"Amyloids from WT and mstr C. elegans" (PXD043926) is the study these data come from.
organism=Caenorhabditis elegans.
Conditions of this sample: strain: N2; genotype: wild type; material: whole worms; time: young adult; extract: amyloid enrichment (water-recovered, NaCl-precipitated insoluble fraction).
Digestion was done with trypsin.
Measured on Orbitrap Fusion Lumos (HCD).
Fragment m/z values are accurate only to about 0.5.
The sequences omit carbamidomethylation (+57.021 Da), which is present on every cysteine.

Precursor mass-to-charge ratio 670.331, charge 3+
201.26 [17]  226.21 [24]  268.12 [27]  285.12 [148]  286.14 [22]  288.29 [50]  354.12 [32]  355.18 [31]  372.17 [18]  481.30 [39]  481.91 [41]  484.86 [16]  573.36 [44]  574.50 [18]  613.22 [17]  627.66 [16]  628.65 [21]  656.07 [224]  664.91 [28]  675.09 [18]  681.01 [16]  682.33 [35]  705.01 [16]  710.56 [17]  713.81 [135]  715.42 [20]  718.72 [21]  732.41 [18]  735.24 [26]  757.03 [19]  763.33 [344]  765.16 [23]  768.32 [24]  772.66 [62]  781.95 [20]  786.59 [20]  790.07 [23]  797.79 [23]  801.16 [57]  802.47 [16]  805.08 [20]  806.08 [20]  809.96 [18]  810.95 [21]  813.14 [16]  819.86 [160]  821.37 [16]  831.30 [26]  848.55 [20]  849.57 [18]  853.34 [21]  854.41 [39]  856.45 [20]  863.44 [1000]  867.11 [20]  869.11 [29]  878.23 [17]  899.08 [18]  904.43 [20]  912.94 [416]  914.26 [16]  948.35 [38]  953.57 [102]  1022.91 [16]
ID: NAVSIVDSFDICDRELR
Chance of being right: 99%
PTMs: only the fixed ones
Formula: C84H137N25O30S
Calculated mass: 2007.9684 Da
Protein: Probable acyl-coenzyme A oxidase acox-1.5 (acox-1.5, P34355)
Position in protein: 601-617
Precursor neutral mass: 2007.971 Da
Order not shown by the fragments: N1-A2, F9-D10, C12-D13, R14-E15, L16-R17
Assignments:
288.29 → y2
573.36 → y4
848.55 → y6
481.30 → y7^2
656.07 → y10^2
713.81 → y11^2
763.33 → y12^2
819.86 → y13^2
912.94 → y15^2
285.12 → b3
786.59 → b8
831.30 → y6-17
268.12 → b3-17
682.33 → b7-17
574.50 → y4+i